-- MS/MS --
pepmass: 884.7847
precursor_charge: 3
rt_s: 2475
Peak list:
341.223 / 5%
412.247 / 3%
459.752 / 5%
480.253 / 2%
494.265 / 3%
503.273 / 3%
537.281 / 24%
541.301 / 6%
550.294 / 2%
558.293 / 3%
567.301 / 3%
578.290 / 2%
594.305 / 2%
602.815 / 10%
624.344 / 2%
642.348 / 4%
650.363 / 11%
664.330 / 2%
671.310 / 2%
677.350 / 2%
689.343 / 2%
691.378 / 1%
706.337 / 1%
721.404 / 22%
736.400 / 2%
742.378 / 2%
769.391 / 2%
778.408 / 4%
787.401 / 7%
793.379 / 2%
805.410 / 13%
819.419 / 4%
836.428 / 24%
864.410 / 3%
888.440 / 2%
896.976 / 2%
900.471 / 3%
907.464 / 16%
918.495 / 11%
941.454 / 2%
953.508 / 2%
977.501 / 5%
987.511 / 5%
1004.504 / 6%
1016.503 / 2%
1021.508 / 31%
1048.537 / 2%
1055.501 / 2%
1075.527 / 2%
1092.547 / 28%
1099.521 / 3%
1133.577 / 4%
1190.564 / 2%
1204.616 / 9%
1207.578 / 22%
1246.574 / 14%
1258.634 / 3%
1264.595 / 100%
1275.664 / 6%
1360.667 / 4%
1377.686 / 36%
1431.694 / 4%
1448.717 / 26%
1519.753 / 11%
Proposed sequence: VQLAETYLSQAALGDANADAIGRGTF, firm
Mods: none
Mass error: +5.0 ppm
Matched intensity: 82%
Bond coverage: 18 of 25
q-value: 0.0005
Neutral mass: 2651.332 Da
Order not fixed by the main ion series: V1-L3, A4-E5, S9-Q10, R23-F26
Peak labels: 341.223 = b3+; 480.253 = y4+; 537.281 = y5+; 541.301 = b5+; 642.348 = b6+; 650.363 = y6+; 689.343 = y14++; 721.404 = y7+; 787.401 = b7-H2O+; 805.410 = b7+; 836.428 = y8+; 907.464 = y9+; 918.495 = b8+; 987.511 = b9-H2O+; 1021.508 = y10+; 1075.527 = y11-NH3+; 1092.547 = y11+; 1133.577 = b10+; 1204.616 = b11+; 1207.578 = y12+; 1246.574 = y13-H2O+; 1258.634 = b12-NH3+; 1264.595 = y13+; 1275.664 = b12+; 1377.686 = y14+; 1431.694 = y15-NH3+; 1448.717 = y15+; 1519.753 = y16+

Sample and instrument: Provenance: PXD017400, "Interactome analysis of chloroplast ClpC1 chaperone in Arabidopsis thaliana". The sample was obtained from Arabidopsis thaliana. Experimental condition: material: rosette leaf, StrepTactin affinity eluate. Proteolysis: trypsin. The instrument used was Q Exactive.